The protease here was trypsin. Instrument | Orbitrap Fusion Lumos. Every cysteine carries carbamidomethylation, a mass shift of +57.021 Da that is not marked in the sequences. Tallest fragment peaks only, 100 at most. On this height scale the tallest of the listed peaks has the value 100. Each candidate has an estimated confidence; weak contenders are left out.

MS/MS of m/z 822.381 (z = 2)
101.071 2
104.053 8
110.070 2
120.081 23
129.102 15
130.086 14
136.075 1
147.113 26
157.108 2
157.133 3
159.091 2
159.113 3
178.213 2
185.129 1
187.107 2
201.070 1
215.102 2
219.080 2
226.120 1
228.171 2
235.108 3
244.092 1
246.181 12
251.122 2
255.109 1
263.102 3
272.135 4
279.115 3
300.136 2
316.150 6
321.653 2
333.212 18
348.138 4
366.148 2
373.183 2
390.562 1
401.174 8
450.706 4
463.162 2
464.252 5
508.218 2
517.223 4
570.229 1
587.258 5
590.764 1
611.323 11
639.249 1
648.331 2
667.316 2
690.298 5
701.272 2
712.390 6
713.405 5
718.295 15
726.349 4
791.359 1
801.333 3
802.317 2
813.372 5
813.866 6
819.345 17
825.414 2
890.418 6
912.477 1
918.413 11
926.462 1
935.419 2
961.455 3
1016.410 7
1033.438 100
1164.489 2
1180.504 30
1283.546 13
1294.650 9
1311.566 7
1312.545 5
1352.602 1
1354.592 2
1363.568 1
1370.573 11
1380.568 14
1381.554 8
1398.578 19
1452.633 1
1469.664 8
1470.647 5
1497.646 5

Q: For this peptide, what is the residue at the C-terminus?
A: Lysine (K).

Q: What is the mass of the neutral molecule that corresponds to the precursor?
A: The calculation (m/z − 1.00728) × 2 returns 1642.747 Da.

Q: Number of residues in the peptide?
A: It has 13 residues.

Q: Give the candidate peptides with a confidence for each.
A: RDEWMTVDFMSVK
Est. probability: 0.99

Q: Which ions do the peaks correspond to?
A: 104.053 Imm-M; 120.081 Imm-F; 129.102 y1-H2O; 130.086 y1-NH3; 147.113 y1; 159.091 Imm-W; 159.113 int(SV-CO); 187.107 int(SV); 201.070 int(MS-H2O); 215.102 int(VD); 219.080 int(MS); 228.171 y2-H2O; 235.108 int(DF-CO); 246.181 y2; 251.122 int(FM-CO); 255.109 b2-NH3; 263.102 int(DF); 272.135 b2; 279.115 int(FM); 316.150 int(TVD); 333.212 y3; 348.138 int(FMS-H2O); 366.148 int(FMS); 373.183 a3; 401.174 b3; 450.706 b7-H2O 2+; 464.252 y4; 508.218 b8-H2O 2+; 517.223 b8 2+; 570.229 b4-NH3; 587.258 b4; 590.764 b9 2+; 611.323 y5; 690.298 a5; 701.272 b5-NH3; 718.295 b5; 726.349 y6; 801.333 b6-H2O; 802.317 b6-NH3; 813.372 precursor-H2O 2+; 813.866 precursor-NH3 2+; 819.345 b6; 825.414 y7; 890.418 a7; 918.413 b7; 926.462 y8; 1016.410 b8-NH3; 1033.438 b8; 1180.504 b9; 1380.568 b11-H2O; 1381.554 b11-NH3; 1398.578 b11; 1497.646 b12

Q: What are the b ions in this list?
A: b2, b3, b4, b5, b6, b7, b8, b9, b11 and b12.

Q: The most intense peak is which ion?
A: At m/z 1033.438 the ion is b8, which denotes the first 8 residues (RDEWMTVD), charge 1+.